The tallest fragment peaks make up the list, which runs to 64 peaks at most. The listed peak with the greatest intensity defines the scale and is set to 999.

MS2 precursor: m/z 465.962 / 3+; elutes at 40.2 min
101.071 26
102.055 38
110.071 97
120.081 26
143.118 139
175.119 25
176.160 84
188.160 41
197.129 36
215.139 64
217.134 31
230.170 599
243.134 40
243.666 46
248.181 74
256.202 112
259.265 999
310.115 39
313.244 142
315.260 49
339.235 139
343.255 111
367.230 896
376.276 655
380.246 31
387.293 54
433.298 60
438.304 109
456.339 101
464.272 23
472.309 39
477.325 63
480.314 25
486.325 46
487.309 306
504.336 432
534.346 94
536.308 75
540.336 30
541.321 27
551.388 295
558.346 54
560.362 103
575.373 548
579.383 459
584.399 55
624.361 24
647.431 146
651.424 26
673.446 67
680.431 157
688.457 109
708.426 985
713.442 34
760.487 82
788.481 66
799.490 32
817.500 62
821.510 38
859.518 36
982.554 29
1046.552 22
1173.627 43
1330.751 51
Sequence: [+229.1629]-HVIEIAQK[+229.1629] (0.99)
Modified residues: a TMT 6/10/11-plex tag on the N-terminus and a TMT 6/10/11-plex tag on K8 | Chemical formula: C58[13C]8H112N14[15N]2O16 | Intensity explained: 65% | Precursor neutral mass: 1394.864 Da | Order not shown by the fragments: V2-I3
Peak labels: {"imm(Q)": 101.071, "imm(E)": 102.055, "imm(H)": 110.071, "internal IE-CO": 215.139, "intact tag": 230.170, "internal IE": 243.134, "a1": 339.235, "b1": 367.230, "y1": 376.276, "a2": 438.304, "y2-H2O": 486.325, "y2-NH3": 487.309, "y2": 504.336, "a3": 551.388, "y3-NH3": 558.346, "y3": 575.373, "b3": 579.383, "a4": 680.431, "y4": 688.457, "b4": 708.426, "y5-H2O": 799.490, "y5": 817.500, "b5": 821.510}

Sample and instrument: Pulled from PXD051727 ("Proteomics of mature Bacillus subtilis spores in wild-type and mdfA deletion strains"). Source organism: Bacillus subtilis PY79. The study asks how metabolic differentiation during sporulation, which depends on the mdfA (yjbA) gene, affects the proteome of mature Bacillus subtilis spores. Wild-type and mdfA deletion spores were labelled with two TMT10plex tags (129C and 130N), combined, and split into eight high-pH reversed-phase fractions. For digestion, trypsin was used. Instrument for these spectra: Orbitrap Fusion.